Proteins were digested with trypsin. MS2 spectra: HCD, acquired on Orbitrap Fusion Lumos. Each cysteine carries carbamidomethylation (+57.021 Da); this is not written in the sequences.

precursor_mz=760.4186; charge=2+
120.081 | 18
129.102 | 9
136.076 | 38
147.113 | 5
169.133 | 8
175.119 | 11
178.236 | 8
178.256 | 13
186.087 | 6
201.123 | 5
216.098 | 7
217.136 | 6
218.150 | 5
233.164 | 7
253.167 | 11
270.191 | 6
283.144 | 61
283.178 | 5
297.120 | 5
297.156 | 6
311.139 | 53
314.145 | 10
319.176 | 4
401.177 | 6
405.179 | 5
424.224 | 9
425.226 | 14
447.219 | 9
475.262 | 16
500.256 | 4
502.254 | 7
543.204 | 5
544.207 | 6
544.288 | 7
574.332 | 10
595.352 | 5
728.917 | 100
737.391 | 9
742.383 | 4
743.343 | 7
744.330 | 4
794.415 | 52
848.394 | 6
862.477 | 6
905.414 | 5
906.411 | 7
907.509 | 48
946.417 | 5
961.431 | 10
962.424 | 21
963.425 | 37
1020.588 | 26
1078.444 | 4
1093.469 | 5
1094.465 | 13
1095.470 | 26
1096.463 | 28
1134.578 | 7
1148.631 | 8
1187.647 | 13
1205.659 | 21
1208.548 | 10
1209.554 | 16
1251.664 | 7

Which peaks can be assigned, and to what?
175.12: y_1 +R
319.18: y_3 +SG
475.26: y_5 +GV
574.33: y_6 +V
737.39: y_7 +Y
794.42: y_8 +G
907.51: y_9 +I
1020.59: y_10 +I
1148.63: y_11 +Q
1205.66: y_12 +G
500.26: b_5
1187.65: y_12-H2O
297.16: b_3-H2O
314.15: internal-QGQ
401.18: internal-SQGQ
136.08: Imm-Y

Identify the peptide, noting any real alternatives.
VSQGQIIGYVGVSGR
Reliability: 99%

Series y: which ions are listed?
y1, y3, y5, y6, y7, y8, y9, y10, y11 and y12.

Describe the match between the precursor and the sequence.
Compared with the calculated m/z (760.4150), the error amounts to +4.7 ppm.

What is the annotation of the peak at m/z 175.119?
The peak at m/z 175.119 comes from y_1, that is, the last residue (R), charge 1+.